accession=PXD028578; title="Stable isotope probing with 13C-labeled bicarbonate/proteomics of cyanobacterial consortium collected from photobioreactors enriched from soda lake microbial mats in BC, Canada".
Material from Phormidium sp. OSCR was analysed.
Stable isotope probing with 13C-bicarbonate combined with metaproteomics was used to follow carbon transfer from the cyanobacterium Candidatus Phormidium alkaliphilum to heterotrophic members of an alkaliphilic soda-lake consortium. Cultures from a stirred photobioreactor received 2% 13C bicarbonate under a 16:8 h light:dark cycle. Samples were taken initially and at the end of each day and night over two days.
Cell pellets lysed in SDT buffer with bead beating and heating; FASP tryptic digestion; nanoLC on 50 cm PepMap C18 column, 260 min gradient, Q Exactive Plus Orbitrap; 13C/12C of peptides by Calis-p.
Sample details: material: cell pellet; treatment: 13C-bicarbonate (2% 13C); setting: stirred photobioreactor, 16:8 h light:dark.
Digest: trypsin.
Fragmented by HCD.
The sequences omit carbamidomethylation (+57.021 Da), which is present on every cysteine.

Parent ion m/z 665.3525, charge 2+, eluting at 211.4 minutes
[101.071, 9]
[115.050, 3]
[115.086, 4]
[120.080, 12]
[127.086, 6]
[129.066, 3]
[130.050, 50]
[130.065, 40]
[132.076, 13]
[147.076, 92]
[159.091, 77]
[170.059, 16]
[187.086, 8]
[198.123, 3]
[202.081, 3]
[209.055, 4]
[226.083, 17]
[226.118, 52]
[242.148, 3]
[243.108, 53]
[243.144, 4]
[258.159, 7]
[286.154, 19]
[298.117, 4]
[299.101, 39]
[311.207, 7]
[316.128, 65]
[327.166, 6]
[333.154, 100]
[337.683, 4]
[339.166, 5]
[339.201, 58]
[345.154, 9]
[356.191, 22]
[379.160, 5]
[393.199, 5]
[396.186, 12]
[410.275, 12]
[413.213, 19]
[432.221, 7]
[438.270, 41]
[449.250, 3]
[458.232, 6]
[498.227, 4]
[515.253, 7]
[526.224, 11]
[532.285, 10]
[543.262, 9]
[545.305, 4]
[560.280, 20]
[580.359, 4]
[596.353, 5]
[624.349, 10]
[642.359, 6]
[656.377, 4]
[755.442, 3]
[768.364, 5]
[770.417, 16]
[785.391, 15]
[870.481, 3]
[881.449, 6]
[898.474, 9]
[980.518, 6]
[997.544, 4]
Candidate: NQLGFPQIVWQ
Probability correct: 99%
Elemental formula: C63H92N16O16
Calculated mass: 1328.6877 Da
Error: +2.0 ppm
Share of listed intensity explained: 77%
Backbone bonds with an ion: 8 of 10
Observed mass: 1328.690 Da
Cleavage: one end was not made by the enzyme
Order not fixed by the main ion series: N1-Q2, P6-Q7
Marked peaks:
ion	m/z
y1	147.076
y2	333.154
y3	432.221
y4	545.305
y6	770.417
b2	243.108
b3	356.191
b4	413.213
b5	560.280
b7	785.391
b8	898.474
b9	997.544
y1-H2O	129.066
y1-NH3	130.050
y2-NH3	316.128
b2-NH3	226.083
b3-NH3	339.166
b4-NH3	396.186
b7-NH3	768.364
b8-NH3	881.449
b9-NH3	980.518
a5	532.285
a8	870.481
int. PQ-CO	198.123
int. PQ	226.118
int. QL	242.148
int. VW-CO	258.159
int. VW	286.154
int. PQI	339.201
int. PQIV	438.270
int. PQIVW	624.349
Q immonium	101.071
F immonium	120.080
W immonium	159.091